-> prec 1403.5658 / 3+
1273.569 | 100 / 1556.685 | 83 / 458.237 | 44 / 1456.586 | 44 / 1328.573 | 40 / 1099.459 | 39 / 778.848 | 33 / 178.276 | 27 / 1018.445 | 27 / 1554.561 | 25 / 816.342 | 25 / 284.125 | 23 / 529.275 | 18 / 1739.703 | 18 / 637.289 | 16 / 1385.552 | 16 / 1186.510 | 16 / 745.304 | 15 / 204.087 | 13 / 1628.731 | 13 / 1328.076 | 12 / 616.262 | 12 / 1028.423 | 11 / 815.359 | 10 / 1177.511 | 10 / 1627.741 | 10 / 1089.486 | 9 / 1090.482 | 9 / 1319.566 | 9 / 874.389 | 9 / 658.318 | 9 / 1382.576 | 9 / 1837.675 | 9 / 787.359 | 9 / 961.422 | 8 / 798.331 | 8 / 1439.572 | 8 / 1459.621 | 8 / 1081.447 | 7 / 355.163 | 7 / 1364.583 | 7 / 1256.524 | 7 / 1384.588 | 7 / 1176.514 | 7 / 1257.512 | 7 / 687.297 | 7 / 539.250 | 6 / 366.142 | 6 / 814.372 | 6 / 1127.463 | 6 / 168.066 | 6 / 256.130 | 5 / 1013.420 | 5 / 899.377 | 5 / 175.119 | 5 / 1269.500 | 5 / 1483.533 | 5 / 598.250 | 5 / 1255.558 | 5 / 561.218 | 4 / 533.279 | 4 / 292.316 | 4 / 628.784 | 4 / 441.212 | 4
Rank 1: KADGEDAGAES(+79.97)NEEAPGEPSAGSSEEAPGEPSAGSSEEAPGER
Match confidence: 0.99
Could also be: none in contention
PTMs: phosphorylation on S11
Mass error: +0.5 ppm
Share of listed intensity explained: 75%
Bond coverage: 20 of 42
Order taken from the database: K1-D6, G8-A9, E10-E14, P16-E18, P19-E26, G29-E30, P40-E42
Assigned peaks: y1 = 175.12; int. PSA = 256.13; int. PGE = 284.13; b4-17 = 355.16; y4-17 = 441.21; y4 = 458.24; y5 = 529.28; int. PGEPSA = 539.25; b6-18 = 598.25; b6 = 616.26; y13-17^2 = 628.78; y13^2 = 637.29; y6 = 658.32; b7 = 687.30; y16^2 = 778.85; y7 = 787.36; b9-17 = 798.33; y17^2 = 814.37; b9 = 815.36; y8 = 874.39; y9 = 961.42; b11-98 = 1013.42; y10 = 1018.45; y11 = 1089.49; y11 iso1 = 1090.48; b12-98 = 1127.46; y12 = 1176.51; y25-18^2 = 1177.51; y25^2 = 1186.51; y13-18 = 1255.56; b13-98 = 1256.52; b13-98 iso1 = 1257.51; y13 = 1273.57; y28-17^2 = 1319.57; y28^2 = 1328.08; y14-18 = 1384.59; b14-98 = 1385.55; b15-98 = 1456.59; y15 = 1459.62; b14 = 1483.53; b15 = 1554.56; y16 = 1556.69; y17 = 1627.74; y17 iso1 = 1628.73; b18-98 = 1739.70; b18 = 1837.68

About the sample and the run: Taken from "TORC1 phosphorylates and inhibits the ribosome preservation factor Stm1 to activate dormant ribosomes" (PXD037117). The study covers Saccharomyces cerevisiae and Homo sapiens. Sample conditions: extract: phosphopeptides (Fe(III)-IMAC enrichment). Recorded on Orbitrap Fusion Lumos.